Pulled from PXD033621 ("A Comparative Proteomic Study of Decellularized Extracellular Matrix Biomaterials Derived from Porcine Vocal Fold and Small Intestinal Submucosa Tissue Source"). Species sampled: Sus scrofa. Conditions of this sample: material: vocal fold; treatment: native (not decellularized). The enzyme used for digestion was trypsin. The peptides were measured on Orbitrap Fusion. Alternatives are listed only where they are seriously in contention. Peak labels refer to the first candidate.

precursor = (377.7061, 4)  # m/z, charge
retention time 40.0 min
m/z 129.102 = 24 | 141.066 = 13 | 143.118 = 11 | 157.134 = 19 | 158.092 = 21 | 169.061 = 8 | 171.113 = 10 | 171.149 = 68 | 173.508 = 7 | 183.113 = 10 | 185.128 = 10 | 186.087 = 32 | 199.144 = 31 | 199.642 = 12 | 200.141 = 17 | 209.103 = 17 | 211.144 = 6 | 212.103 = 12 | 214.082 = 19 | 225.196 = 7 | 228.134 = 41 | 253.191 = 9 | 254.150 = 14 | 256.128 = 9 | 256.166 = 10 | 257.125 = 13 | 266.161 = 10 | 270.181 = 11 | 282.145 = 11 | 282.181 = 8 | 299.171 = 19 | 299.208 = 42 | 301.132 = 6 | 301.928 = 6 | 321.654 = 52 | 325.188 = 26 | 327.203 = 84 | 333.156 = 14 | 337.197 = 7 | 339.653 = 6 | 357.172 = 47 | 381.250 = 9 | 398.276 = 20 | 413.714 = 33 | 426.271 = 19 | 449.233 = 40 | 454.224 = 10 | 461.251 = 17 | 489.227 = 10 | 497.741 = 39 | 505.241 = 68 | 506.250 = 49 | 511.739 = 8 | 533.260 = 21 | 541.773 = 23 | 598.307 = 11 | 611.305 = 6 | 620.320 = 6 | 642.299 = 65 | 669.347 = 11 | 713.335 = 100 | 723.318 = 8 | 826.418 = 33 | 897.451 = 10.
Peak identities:
ion	m/z
y3 +K(cm)YH	505.241
y4 +H	642.299
y4++	321.654
y5 +A	713.335
y5++	357.172
y6 +L	826.418
y6++	413.714
y7 +A	897.451
y7++	449.233
y8++ +N	506.250
y9++ +A	541.773
b2 +VV	199.144
b3 +A	270.181
b4 +G	327.203
b5 +V	426.271
y2-H2O	301.132
y8-NH3++	497.741
y9-NH3++	533.260
y11-NH3++	611.305
a2	171.149
a4	299.208
a5	398.276
internal-VA-CO	143.118
internal-AL-CO	157.134
internal-AN-CO	158.092
internal-VA	171.113
internal-AL	185.128
internal-AN	186.087
internal-AH	209.103
internal-VAG	228.134
internal-ALA	256.166
internal-ANA	257.125
internal-NAL	299.171
Matches:
1. VVAGVANALAHK(cm)YH, 65%
Measured neutral mass: 1506.795 Da